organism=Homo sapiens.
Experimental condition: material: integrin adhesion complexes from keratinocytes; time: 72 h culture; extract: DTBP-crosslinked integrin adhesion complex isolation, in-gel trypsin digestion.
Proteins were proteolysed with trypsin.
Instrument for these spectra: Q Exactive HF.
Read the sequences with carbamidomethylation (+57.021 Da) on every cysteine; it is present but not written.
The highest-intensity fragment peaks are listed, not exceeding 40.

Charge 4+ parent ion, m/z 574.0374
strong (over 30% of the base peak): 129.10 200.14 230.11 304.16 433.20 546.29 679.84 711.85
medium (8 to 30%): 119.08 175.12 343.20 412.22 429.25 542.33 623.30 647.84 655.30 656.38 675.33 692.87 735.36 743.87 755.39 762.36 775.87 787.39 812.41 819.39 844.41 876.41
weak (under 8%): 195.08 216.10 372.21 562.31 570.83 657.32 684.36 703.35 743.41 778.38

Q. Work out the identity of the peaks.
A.
175.12  y1
304.16  y2
433.20  y3
546.29  y4
675.33  y5
762.36  y6
655.30  y10 2+
711.85  y11 2+
775.87  y12 2+
819.39  y13 2+
876.41  y14 2+
200.14  b2
429.25  b4
542.33  b5
743.41  b7
372.21  b7 2+
570.83  b10 2+
692.87  b12 2+
657.32  y5-H2O
623.30  y10-CH4SO 2+
679.84  y11-CH4SO 2+
743.87  y12-CH4SO 2+
787.39  y13-CH4SO 2+
844.41  y14-CH4SO 2+
412.22  b4-NH3
562.31  b10-NH3 2+
684.36  b12-NH3 2+
216.10  internal SQ
230.11  internal TQ
343.20  internal TQI

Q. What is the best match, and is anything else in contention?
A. AKTQINSQLRPM(ox)M(ox)SELEER
P(correct): 99%

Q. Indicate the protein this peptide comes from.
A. Laminin subunit gamma-2 (LAMC2, Q13753), residues 1130 to 1148.

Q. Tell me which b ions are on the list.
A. b2, b4, b5, b7, b10 and b12.

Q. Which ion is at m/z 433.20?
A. The annotation at m/z 433.20 is y3, which stands for the last 3 residues (EER), charge 1+.

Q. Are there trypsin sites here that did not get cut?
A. Cleavage was missed after K2, for a total of 1.